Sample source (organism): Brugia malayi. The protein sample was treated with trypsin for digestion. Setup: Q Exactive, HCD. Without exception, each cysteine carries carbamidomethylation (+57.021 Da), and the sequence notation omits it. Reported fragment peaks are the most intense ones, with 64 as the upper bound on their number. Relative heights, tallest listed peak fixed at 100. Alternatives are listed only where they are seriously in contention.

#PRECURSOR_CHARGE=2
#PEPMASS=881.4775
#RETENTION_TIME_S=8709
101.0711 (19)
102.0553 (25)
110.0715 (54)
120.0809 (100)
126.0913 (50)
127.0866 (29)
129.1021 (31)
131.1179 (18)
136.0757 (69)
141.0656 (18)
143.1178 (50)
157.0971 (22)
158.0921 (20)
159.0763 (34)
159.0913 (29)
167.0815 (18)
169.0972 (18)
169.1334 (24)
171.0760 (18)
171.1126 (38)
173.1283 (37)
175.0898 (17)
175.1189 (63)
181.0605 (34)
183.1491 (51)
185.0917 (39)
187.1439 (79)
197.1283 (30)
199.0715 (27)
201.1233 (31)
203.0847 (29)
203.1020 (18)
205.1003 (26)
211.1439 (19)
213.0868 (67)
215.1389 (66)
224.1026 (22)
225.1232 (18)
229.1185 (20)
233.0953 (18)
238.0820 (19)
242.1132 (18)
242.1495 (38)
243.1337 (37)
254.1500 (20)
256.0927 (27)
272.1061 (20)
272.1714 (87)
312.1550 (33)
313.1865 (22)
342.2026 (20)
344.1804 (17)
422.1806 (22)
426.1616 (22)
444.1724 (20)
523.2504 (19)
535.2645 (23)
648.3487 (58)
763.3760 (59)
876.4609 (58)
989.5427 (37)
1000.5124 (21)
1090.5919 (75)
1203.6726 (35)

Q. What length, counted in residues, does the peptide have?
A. Peptide length = 16 residues.

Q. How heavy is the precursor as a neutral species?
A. Neutral mass: 1760.940 Da; formula: (m/z − 1.00728) × 2.

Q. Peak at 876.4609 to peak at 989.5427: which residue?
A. The gap amounts to 113.0818; the matching residue is leucine or isoleucine (L/I) at residue mass 113.0841.

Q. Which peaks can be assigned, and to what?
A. y1 = 175.1189, y3 = 422.1806, y4 = 535.2645, y5 = 648.3487, y6 = 763.3760, y7 = 876.4609, y8 = 989.5427, y9 = 1090.5919, y10 = 1203.6726, b2 = 171.1126, y1-NH3 = 158.0921, a2 = 143.1178, int(LID) = 342.2026, int(TEI) = 344.1804, E immonium = 102.0553

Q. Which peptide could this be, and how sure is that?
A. GLGTTEITLIDILCSR
Reliability: confident
Lower-ranked matches: nothing close